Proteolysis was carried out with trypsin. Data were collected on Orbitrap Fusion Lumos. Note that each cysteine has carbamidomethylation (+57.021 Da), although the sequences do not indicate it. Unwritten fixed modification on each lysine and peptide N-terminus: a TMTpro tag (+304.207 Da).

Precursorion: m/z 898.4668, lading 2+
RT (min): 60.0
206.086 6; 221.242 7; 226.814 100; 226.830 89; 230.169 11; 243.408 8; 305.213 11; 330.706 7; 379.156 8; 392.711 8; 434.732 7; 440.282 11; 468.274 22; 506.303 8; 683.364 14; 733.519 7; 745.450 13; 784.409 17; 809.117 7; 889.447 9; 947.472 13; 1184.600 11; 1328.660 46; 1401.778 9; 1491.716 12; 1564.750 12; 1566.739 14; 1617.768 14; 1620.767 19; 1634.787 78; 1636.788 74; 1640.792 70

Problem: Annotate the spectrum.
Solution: 506.303 y4, 1184.600 y10, 1328.660 y12, 468.274 b1, 683.364 b4, 784.409 b5, 947.472 b6, 440.282 a1, 889.447 parent-H2O++, 379.156 int. YQS, 305.213 cleaved tag

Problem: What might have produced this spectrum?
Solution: YGSATYQSQFLAR [99%]

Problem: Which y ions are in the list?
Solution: y4, y10 and y12.

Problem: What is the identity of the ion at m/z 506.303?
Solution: Peak at m/z 506.303, assigned y4: the last 4 residues (FLAR), charge 1+.